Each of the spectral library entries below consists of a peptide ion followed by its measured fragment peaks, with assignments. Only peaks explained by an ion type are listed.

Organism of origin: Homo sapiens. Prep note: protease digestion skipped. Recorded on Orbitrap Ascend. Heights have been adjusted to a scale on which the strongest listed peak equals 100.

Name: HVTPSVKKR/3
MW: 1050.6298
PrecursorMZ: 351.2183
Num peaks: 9
110.071 100 Imm-H
175.119 68 y1
209.140 41 a2
237.135 43 b2
303.215 40 y2
338.183 48 b3
357.735 45 y6^2
431.310 55 y3
714.463 41 y6
How sure: 0.99

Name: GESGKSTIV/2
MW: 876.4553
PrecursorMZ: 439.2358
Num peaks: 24
118.086 34 y1
159.077 64 a2
186.124 11 int. GK
187.072 29 b2
231.170 8 y2
256.093 3 b3-H2O
274.104 3 b3
313.115 3 b4-H2O
360.188 10 int. SGKS
374.205 3 int. GKST
430.267 5 int. KSTI
441.210 10 b5-H2O
459.220 16 b5
528.243 4 b6-H2O
546.252 10 b6
604.367 16 y6
619.303 7 a7
629.289 69 b7-H2O
647.300 86 b7
673.391 6 y7-H2O
691.399 100 y7
732.388 42 a8
742.374 54 b8-H2O
760.384 67 b8
How sure: 0.99

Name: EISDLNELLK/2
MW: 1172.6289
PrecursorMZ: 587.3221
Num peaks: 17
129.102 7 y1-H2O
130.086 4 y1-NH3
147.113 8 y1
215.139 55 a2
225.124 5 b2-H2O
243.135 6 b2
260.198 6 y2
312.156 7 b3-H2O
357.177 5 int. LNE
373.280 5 y3
427.183 11 b4-H2O
502.327 5 y4
616.367 27 y5
729.453 33 y6
783.353 6 b7-H2O
844.477 23 y7
931.510 100 y8
How sure: 0.99

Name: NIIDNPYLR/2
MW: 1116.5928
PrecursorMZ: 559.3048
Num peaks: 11
175.119 3 y1
200.140 58 a2
201.124 3 int. ID-CO
228.135 8 b2
229.119 2 int. ID
341.220 2 b3
548.320 8 y4
645.340 1 y5-NH3
662.362 34 y5
777.389 41 y6
890.475 100 y7
How sure: 0.99

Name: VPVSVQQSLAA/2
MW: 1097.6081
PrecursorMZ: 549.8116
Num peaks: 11
197.129 5 b2
365.219 6 b4-H2O
383.229 5 b4
482.297 6 b5
610.355 16 b6
738.415 11 b7
807.435 100 b8-H2O
825.442 30 b8
920.522 10 b9-H2O
938.531 13 b9
1098.610 44 precursor
How sure: 0.99

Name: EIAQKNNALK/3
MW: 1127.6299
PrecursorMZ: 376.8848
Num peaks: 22
129.102 79 y1-H2O
130.086 40 y1-NH3
147.113 48 y1
200.103 22 int. AQ
215.139 58 a2
229.093 9 int. NN
260.197 27 y2
300.130 13 int. NNA
331.234 14 y3
335.695 17 y6-NH3^2
344.212 23 y6^2
357.189 15 int. KNN
408.240 7 y7^2
428.254 7 y4-NH3
435.247 14 y8-NH3^2
445.277 19 y4
542.297 13 y5-NH3
559.321 53 y5
670.390 25 y6-NH3
687.416 100 y6
798.447 89 y7-NH3
886.509 92 y8
How sure: 0.99